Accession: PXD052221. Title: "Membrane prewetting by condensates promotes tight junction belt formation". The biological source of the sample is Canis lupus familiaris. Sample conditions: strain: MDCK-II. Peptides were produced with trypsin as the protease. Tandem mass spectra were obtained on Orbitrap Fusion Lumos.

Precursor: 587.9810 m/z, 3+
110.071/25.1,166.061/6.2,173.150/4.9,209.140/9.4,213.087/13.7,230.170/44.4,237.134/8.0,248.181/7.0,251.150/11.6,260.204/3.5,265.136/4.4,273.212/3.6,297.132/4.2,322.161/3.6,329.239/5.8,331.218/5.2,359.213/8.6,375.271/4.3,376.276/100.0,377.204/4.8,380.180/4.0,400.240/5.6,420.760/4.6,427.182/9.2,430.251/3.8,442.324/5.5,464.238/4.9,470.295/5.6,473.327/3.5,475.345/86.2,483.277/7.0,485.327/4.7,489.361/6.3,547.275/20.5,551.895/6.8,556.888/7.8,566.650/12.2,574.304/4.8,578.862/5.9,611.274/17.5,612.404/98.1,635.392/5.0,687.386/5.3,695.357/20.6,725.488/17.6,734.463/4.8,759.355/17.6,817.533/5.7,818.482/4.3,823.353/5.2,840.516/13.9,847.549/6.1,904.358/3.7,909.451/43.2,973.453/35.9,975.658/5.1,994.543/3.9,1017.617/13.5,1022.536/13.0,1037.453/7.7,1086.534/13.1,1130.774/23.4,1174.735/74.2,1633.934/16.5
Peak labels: 376.276 y1 +K[TMT6plex], 475.345 y2 +V, 612.404 y3 +H, 725.488 y4 +L, 840.516 y5 +D, 420.760 y5++, 470.295 y6++ +V, 377.204 b1 +[TMT6plex]-M[Oxidation], 464.238 b2 +S, 611.274 b3 +M[Oxidation], 823.353 b5 +PD, 1037.453 b7 +VD, 400.240 b2-CH4SO, 547.275 b3-CH4SO, 759.355 b5-CH4SO, 973.453 b7-CH4SO, 1086.534 b8-CH4SO, 566.650 prec-CH4SO+++, 209.140 int HV-CO, 213.087 int PD, 237.134 int HV, 251.150 int LH, 427.182 int PDVD, 110.071 immonium H, 230.170 tag ion
Ranking: {"[TMT6plex]-M[Oxidation]SM[Oxidation]PDVDLHVK[TMT6plex]": 0.99}
Modifications: a TMT 6/10/11-plex tag on the N-terminus, oxidation on M1, oxidation on M3 and a TMT 6/10/11-plex tag on K11 | Elemental formula: C70[13C]8H130N16[15N]2O23S2 | Precursor mass error: +0.3 ppm | Matched intensity: 62% | Bonds covered: 9 of 10